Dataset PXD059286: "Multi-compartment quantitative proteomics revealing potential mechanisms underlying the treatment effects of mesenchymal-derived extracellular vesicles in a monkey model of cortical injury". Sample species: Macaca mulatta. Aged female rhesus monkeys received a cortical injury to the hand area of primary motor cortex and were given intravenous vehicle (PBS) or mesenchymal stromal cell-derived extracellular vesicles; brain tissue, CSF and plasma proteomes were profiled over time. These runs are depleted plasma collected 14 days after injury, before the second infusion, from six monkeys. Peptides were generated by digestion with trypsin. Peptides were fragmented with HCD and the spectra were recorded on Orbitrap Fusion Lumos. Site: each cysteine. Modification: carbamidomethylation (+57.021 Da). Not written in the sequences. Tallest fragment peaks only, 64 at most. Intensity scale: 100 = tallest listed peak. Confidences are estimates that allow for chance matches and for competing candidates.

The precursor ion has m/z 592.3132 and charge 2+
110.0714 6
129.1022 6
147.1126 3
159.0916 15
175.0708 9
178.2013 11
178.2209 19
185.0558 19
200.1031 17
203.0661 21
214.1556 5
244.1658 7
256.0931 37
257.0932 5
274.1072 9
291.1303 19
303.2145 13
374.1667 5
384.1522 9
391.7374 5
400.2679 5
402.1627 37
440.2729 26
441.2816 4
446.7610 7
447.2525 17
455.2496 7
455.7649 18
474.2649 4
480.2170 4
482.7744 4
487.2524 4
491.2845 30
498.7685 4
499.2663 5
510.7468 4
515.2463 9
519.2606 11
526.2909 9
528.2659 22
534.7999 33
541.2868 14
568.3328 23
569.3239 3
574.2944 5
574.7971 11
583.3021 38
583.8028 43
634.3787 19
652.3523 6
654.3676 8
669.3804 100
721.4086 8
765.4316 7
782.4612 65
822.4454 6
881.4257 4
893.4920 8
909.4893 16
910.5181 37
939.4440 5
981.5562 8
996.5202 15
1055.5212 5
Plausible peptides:
1. DSAQITQHRK (confidence 0.99)
Molecular formula: C48H82N18O17; Precursor error: +1.1 ppm; Bonds covered: 9 of 9; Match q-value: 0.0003; Cleavage: one end was not made by the enzyme; Order not fixed by the main ion series: none
Explained peaks: {"669.3804": "y5", "782.4612": "y6", "583.8028": "prec-NH3++", "583.3021": "prec-H2O++", "256.0931": "b3-H2O", "402.1627": "b4", "910.5181": "y7", "534.7999": "y9++", "491.2845": "y8++", "440.2729": "y3", "568.3328": "y4", "203.0661": "b2", "185.0558": "b2-H2O", "455.7649": "y7++", "447.2525": "y7-NH3++", "200.1031": "int. AQ", "303.2145": "y2", "519.2606": "b9++", "384.1522": "b4-H2O", "526.2909": "y9-NH3++", "515.2463": "b5", "175.0708": "a2", "274.1072": "b3", "893.4920": "y7-NH3", "981.5562": "y8", "446.7610": "y7-H2O++", "765.4316": "y6-NH3", "652.3523": "y5-NH3", "129.1022": "y1-H2O", "110.0714": "H immonium", "374.1667": "a4", "391.7374": "y6++", "510.7468": "b9-NH3++", "482.7744": "y8-NH3++", "487.2524": "a5", "147.1126": "y1"}